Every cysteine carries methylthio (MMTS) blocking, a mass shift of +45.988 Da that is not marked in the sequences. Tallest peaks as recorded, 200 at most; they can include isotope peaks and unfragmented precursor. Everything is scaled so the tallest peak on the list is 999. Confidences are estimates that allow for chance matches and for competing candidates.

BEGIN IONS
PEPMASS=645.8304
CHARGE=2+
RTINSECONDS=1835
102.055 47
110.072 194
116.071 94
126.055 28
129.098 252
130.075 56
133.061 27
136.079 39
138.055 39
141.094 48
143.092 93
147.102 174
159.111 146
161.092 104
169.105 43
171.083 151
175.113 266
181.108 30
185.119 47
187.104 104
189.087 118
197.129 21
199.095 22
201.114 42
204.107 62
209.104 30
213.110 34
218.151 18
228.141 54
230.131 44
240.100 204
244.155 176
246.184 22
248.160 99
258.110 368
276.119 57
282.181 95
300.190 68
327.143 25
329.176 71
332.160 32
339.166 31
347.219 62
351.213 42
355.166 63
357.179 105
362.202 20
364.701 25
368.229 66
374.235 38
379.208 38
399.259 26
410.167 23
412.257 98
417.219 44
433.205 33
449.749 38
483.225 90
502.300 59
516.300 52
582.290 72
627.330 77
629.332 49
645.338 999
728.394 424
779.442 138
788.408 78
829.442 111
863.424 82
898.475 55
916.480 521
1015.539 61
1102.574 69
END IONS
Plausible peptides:
- STSVSTPEQQVK (secure)
Modified residues: none | Elemental formula: C53H91N15O22 | Calculated monoisotopic mass: 1289.6463 Da | Backbone bonds with an ion: 7 of 11 | Protein: Heterochromatin protein 1-binding protein 3 (HP1BP3, Q5ZM33) | Protein positions: 248-259 | Taxon: Gallus gallus | Precursor neutral mass: 1289.646 Da | Residues whose order the peaks leave open: S1-T2, P7-E8, V11-K12
Fragment matches:
mz,ion
916.48,y8+
728.39,y6+
258.11,b3-H2O+
189.09,b2+
829.44,y7+
357.18,b4-H2O+
161.09,a2+
582.29,internal PEQQV
1102.57,y10+
1015.54,y9+
502.30,y4+
276.12,b3+
102.06,immonium E
364.70,y6++
246.18,y2+

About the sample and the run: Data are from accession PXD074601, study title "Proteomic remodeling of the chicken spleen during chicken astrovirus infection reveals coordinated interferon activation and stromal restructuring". Sample species: Gallus gallus. The sample: strain: specific-pathogen-free White Leghorn; material: spleen; time: 4 days post-infection. The enzyme used for digestion was trypsin. The measurements were made on Q Exactive.